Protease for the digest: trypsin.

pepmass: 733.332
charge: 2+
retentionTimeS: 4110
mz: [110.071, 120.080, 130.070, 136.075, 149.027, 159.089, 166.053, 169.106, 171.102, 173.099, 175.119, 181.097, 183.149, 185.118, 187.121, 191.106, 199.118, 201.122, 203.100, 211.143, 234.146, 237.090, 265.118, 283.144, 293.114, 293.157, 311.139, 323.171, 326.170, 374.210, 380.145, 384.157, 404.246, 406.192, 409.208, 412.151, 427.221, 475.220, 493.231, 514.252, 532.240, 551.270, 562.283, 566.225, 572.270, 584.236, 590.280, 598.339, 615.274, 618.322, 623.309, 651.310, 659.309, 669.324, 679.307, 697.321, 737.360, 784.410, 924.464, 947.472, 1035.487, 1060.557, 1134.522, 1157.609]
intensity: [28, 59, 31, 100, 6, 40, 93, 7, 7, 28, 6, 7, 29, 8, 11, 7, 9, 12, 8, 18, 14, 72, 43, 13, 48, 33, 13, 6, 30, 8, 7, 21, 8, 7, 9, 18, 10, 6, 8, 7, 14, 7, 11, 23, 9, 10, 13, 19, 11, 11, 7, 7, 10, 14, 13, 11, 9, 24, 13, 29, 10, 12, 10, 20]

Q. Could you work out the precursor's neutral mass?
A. Multiplying (m/z − 1.00728) by 2 gives a neutral mass of 1464.649 Da.

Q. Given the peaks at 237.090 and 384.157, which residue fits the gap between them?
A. The distance between the peaks is 147.067, which fits the residue mass of phenylalanine (F), 147.068.

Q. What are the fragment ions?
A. 166.053 -> y1 +M[Oxidation], 237.090 -> y2 +A, 384.157 -> y3 +F, 293.114 -> b2 +YE, 406.192 -> b3 +L, 493.231 -> b4 +S, 590.280 -> b5 +P, 475.220 -> b4-H2O, 572.270 -> b5-H2O, 265.118 -> a2, 562.283 -> a5, 326.170 -> int PLD, 380.145 -> int DTY, 427.221 -> int ELSP, 120.080 -> F immonium, 136.075 -> Y immonium

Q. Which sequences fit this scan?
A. YELSPLDTYFAM[Oxidation] (secure)

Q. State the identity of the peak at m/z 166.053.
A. m/z 166.053 = y1; the last residue (M), charge 1+.